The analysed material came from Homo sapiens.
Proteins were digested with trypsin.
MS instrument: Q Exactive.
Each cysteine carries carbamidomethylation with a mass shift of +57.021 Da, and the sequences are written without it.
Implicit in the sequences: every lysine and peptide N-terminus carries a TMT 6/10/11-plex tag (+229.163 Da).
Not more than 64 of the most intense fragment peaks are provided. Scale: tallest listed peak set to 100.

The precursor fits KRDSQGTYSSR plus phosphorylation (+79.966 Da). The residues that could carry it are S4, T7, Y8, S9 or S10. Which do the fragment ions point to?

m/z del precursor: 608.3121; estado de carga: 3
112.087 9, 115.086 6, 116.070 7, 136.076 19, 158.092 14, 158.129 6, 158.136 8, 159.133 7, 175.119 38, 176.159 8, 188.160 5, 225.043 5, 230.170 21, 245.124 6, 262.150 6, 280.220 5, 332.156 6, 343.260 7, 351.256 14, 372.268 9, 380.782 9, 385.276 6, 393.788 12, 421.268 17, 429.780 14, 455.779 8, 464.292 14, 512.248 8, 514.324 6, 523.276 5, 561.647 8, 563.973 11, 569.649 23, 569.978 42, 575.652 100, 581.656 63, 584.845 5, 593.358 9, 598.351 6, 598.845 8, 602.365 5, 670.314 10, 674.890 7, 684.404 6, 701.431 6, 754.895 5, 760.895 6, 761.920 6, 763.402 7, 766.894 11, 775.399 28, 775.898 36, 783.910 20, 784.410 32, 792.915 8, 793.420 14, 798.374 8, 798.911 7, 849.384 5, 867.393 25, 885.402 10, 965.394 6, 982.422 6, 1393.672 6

S4 is the modified position, so the peptide reads KRDS(ph)QGTYSSR. The ion evidence from y6 at 670.314 and y7 at 798.374 matches a modified S4 and not a modification on T7. Ion evidence (y4 at 512.248, y6 at 670.314 and y7 at 798.374) fits S4, not Y8. Fits S4, not S9: y4 at 512.248, y6 at 670.314 and y7 at 798.374.

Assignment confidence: 0.99
Annotation:
| m/z | ion |
|---|---|
| 112.09 | R-NH3 immonium |
| 136.08 | Y immonium |
| 158.09 | y1-NH3 |
| 175.12 | y1 |
| 230.17 | intact tag |
| 245.12 | y2-NH3 |
| 262.15 | y2 |
| 332.16 | y3-NH3 |
| 372.27 | b2^2+ |
| 421.27 | b3-NH3^2+ |
| 429.78 | b3^2+ |
| 464.29 | b4-H3PO4^2+ |
| 512.25 | y4 |
| 575.65 | precursor-H3PO4^3+ |
| 670.31 | y6 |
| 798.37 | y7 |
| 867.39 | y8-H3PO4 |
| 982.42 | y9-H3PO4 |